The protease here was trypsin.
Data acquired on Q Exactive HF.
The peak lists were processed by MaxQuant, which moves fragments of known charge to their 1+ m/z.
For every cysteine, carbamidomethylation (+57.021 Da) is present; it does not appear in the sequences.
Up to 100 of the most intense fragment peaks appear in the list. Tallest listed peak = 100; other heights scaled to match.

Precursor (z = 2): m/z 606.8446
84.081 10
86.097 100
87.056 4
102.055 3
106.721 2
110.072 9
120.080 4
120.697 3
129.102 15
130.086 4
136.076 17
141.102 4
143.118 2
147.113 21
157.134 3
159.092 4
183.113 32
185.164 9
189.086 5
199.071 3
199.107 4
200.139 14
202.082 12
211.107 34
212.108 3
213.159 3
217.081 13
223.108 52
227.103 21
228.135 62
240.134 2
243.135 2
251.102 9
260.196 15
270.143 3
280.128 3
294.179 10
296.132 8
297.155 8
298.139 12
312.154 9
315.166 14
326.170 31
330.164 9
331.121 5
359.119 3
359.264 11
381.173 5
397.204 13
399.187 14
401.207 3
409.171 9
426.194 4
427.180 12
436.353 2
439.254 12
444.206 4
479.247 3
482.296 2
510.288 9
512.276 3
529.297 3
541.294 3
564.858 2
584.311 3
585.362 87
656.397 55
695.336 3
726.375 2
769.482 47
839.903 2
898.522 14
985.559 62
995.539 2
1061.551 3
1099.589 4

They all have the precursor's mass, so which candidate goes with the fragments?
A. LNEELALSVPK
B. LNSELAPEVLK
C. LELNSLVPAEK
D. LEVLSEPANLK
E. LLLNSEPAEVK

B. Per candidate, the matched b and y ions number 4 for A, 12 for B, 4 for C, 4 for D and 2 for E.

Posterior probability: 99%
Identified fragments:
mz,ion
147.113,y1
260.196,y2
359.264,y3
585.362,y5
656.397,y6
769.482,y7
898.522,y8
985.559,y9
1099.589,y10
228.135,b2
315.166,b3
444.206,b4
129.102,y1-H2O
130.086,y1-NH3
541.294,y10-H2O^2
211.107,b2-NH3
297.155,b3-H2O
298.139,b3-NH3
426.194,b4-H2O
427.180,b4-NH3
200.139,a2
185.164,internal VL-CO
189.086,internal SE-CO
199.071,internal SE-H2O
199.107,internal PE-CO
202.082,internal NS
213.159,internal VL
217.081,internal SE
227.103,internal PE
243.135,internal EL
312.154,internal SEL-H2O
326.170,internal PEV
330.164,internal SEL
397.204,internal APEV
439.254,internal PEVL
84.081,imm. K-NH3
86.097,imm. L/I
87.056,imm. N
102.055,imm. E